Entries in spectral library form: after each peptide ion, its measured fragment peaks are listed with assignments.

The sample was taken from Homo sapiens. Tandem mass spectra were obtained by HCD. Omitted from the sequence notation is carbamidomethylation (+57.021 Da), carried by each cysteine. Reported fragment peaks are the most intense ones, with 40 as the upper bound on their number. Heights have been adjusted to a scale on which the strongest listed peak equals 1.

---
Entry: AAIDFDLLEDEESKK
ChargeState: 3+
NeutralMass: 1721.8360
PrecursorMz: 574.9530
peak_list:
  - {m_z: 115.087, h: 0.451, assignment: "a2"}
  - {m_z: 120.081, h: 0.265, assignment: "F immonium"}
  - {m_z: 129.102, h: 0.291, assignment: "y1-H2O"}
  - {m_z: 130.086, h: 0.104, assignment: "y1-NH3"}
  - {m_z: 136.075, h: 0.166}
  - {m_z: 143.081, h: 0.352, assignment: "b2"}
  - {m_z: 147.113, h: 0.139, assignment: "y1"}
  - {m_z: 157.133, h: 0.196}
  - {m_z: 199.180, h: 0.161}
  - {m_z: 201.123, h: 0.225, assignment: "internal-ID-CO"}
  - {m_z: 215.139, h: 0.121}
  - {m_z: 229.118, h: 0.335, assignment: "internal-ID"}
  - {m_z: 235.108, h: 0.361, assignment: "internal-DF-CO"}
  - {m_z: 263.102, h: 0.327, assignment: "internal-DF"}
  - {m_z: 362.239, h: 0.227, assignment: "y3"}
  - {m_z: 376.145, h: 0.051}
  - {m_z: 376.186, h: 0.161, assignment: "internal-IDF"}
  - {m_z: 378.129, h: 0.674, assignment: "internal-DFD"}
  - {m_z: 463.218, h: 0.090}
  - {m_z: 475.218, h: 0.103}
  - {m_z: 491.217, h: 0.443, assignment: "internal-IDFD"}
  - {m_z: 491.283, h: 0.094, assignment: "y4"}
  - {m_z: 545.783, h: 0.158, assignment: "y9^2"}
  - {m_z: 602.317, h: 0.075, assignment: "y5-H2O"}
  - {m_z: 603.299, h: 0.185, assignment: "y10^2"}
  - {m_z: 604.298, h: 0.193}
  - {m_z: 620.322, h: 0.182, assignment: "y5"}
  - {m_z: 676.832, h: 0.385, assignment: "y11^2"}
  - {m_z: 690.380, h: 0.120}
  - {m_z: 734.345, h: 0.706, assignment: "y12^2"}
  - {m_z: 790.889, h: 0.299, assignment: "y13^2"}
  - {m_z: 822.428, h: 0.147}
  - {m_z: 826.404, h: 0.091, assignment: "y14^2"}
  - {m_z: 826.916, h: 0.072}
  - {m_z: 846.382, h: 0.141, assignment: "y7-H2O"}
  - {m_z: 864.393, h: 1.000, assignment: "y7"}
  - {m_z: 977.477, h: 0.793, assignment: "y8"}
  - {m_z: 1090.563, h: 0.270, assignment: "y9"}
  - {m_z: 1205.583, h: 0.271, assignment: "y10"}
  - {m_z: 1352.658, h: 0.099, assignment: "y11"}
Match probability: 99%

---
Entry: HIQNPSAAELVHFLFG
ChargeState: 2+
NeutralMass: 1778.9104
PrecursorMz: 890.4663
peak_list:
  - {m_z: 110.072, h: 0.951, assignment: "H immonium"}
  - {m_z: 178.135, h: 0.135}
  - {m_z: 223.110, h: 0.115, assignment: "y2"}
  - {m_z: 223.156, h: 0.978, assignment: "a2"}
  - {m_z: 251.152, h: 0.811, assignment: "b2"}
  - {m_z: 257.141, h: 0.084, assignment: "internal-HF-CO"}
  - {m_z: 285.136, h: 0.258, assignment: "internal-HF"}
  - {m_z: 311.173, h: 0.102}
  - {m_z: 361.200, h: 0.482, assignment: "b3-H2O"}
  - {m_z: 379.210, h: 0.127, assignment: "b3"}
  - {m_z: 380.210, h: 0.168}
  - {m_z: 394.211, h: 0.116}
  - {m_z: 398.220, h: 0.120, assignment: "internal-HFL"}
  - {m_z: 474.733, h: 0.132, assignment: "b9^2"}
  - {m_z: 493.254, h: 0.352, assignment: "b4"}
  - {m_z: 531.275, h: 0.157, assignment: "b10^2"}
  - {m_z: 620.322, h: 0.298, assignment: "y5"}
  - {m_z: 649.339, h: 1.000, assignment: "b12^2"}
  - {m_z: 708.876, h: 0.156}
  - {m_z: 722.874, h: 0.638, assignment: "b13^2"}
  - {m_z: 779.416, h: 0.409, assignment: "b14^2"}
  - {m_z: 805.423, h: 0.084}
  - {m_z: 819.415, h: 0.082, assignment: "b8"}
  - {m_z: 852.955, h: 0.101, assignment: "b15^2"}
  - {m_z: 872.352, h: 0.109}
  - {m_z: 880.861, h: 0.174}
  - {m_z: 907.413, h: 0.091}
  - {m_z: 948.458, h: 0.258, assignment: "b9"}
  - {m_z: 952.495, h: 0.092}
  - {m_z: 1061.543, h: 0.269, assignment: "b10"}
  - {m_z: 1065.580, h: 0.090}
  - {m_z: 1066.553, h: 0.085}
  - {m_z: 1107.533, h: 0.119}
  - {m_z: 1160.612, h: 0.764, assignment: "b11"}
  - {m_z: 1254.603, h: 0.150}
  - {m_z: 1287.677, h: 0.189, assignment: "y12"}
  - {m_z: 1468.742, h: 0.091}
  - {m_z: 1512.757, h: 0.136, assignment: "y14-NH3"}
  - {m_z: 1529.791, h: 0.097, assignment: "y14"}
  - {m_z: 1741.781, h: 0.084}
Match probability: 99%

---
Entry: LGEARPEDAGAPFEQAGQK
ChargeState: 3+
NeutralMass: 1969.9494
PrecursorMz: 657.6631
peak_list:
  - {m_z: 129.103, h: 0.072, assignment: "y1-H2O"}
  - {m_z: 147.113, h: 0.053, assignment: "y1"}
  - {m_z: 171.114, h: 0.054, assignment: "b2"}
  - {m_z: 175.120, h: 0.048}
  - {m_z: 217.134, h: 0.176, assignment: "internal-PF-CO"}
  - {m_z: 245.130, h: 0.096, assignment: "internal-PF"}
  - {m_z: 315.041, h: 0.170}
  - {m_z: 332.193, h: 0.079, assignment: "y3"}
  - {m_z: 367.163, h: 0.048}
  - {m_z: 403.230, h: 0.118, assignment: "y4"}
  - {m_z: 452.732, h: 1.000, assignment: "y8^2"}
  - {m_z: 471.992, h: 0.062}
  - {m_z: 496.993, h: 0.105}
  - {m_z: 498.277, h: 0.060}
  - {m_z: 498.743, h: 0.166, assignment: "b10^2"}
  - {m_z: 526.272, h: 0.116}
  - {m_z: 527.290, h: 0.053, assignment: "b5"}
  - {m_z: 531.294, h: 0.073, assignment: "y5"}
  - {m_z: 534.264, h: 0.088, assignment: "b11^2"}
  - {m_z: 539.009, h: 0.051}
  - {m_z: 542.794, h: 0.127}
  - {m_z: 551.286, h: 0.095}
  - {m_z: 634.746, h: 0.174}
  - {m_z: 635.247, h: 0.236}
  - {m_z: 640.307, h: 0.050}
  - {m_z: 642.322, h: 0.055, assignment: "y6-H2O"}
  - {m_z: 660.333, h: 0.224, assignment: "y6"}
  - {m_z: 755.334, h: 0.054}
  - {m_z: 759.359, h: 0.056}
  - {m_z: 768.366, h: 0.055}
  - {m_z: 807.403, h: 0.304, assignment: "y7"}
  - {m_z: 868.423, h: 0.159, assignment: "b8"}
  - {m_z: 883.396, h: 0.088}
  - {m_z: 900.931, h: 0.052, assignment: "y17^2"}
  - {m_z: 904.457, h: 0.759, assignment: "y8"}
  - {m_z: 929.449, h: 0.114, assignment: "y18^2"}
  - {m_z: 954.432, h: 0.099}
  - {m_z: 996.479, h: 0.314, assignment: "b10"}
  - {m_z: 1039.522, h: 0.266, assignment: "a11"}
  - {m_z: 1067.517, h: 0.533, assignment: "b11"}
Match probability: 99%